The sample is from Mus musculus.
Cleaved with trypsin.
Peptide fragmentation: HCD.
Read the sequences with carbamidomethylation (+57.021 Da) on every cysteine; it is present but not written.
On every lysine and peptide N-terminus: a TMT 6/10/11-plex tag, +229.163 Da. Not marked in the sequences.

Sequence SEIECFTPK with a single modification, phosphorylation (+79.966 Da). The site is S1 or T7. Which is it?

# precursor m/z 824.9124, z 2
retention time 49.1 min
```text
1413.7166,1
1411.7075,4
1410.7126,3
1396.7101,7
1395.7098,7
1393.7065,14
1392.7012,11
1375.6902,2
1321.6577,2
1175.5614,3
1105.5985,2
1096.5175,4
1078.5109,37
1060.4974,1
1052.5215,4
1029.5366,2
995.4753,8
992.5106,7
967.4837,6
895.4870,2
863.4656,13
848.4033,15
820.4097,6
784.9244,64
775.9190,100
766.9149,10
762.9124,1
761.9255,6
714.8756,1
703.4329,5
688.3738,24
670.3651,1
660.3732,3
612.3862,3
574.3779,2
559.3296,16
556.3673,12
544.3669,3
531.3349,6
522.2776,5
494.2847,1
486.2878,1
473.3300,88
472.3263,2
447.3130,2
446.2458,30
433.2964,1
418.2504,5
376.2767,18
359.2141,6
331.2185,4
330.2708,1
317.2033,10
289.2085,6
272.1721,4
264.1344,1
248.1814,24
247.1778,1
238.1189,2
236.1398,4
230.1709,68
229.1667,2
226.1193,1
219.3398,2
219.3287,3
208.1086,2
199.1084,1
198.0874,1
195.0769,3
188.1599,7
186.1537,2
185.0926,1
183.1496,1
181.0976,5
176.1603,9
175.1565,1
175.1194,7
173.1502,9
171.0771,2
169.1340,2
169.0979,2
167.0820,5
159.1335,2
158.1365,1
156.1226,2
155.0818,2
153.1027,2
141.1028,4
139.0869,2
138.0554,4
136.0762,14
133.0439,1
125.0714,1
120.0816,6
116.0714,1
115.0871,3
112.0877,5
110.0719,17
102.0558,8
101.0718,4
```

The site that agrees with b2 at 446.2458, b3 at 559.3296 and b4 at 688.3738 is T7 and not S1. The site is T7, that is, SEIECFT(+79.97)PK.

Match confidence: 0.99
Fragment annotation: 376.2767 y1 | 473.3300 y2 | 317.2033 b1 | 446.2458 b2 | 559.3296 b3 | 688.3738 b4 | 848.4033 b5 | 995.4753 b6 | 556.3673 y3-H3PO4 | 703.4329 y4-H3PO4 | 863.4656 y5-H3PO4 | 992.5106 y6-H3PO4 | 1105.5985 y7-H3PO4 | 670.3651 b4-H2O | 1078.5109 b7-H3PO4 | 1175.5614 b8-H3PO4 | 289.2085 a1 | 418.2504 a2 | 531.3349 a3 | 820.4097 a5 | 967.4837 a6 | 775.9190 p-H3PO4²⁺ | 102.0558 imm E | 120.0816 imm F | 133.0439 imm C(cam) | 230.1709 cleaved tag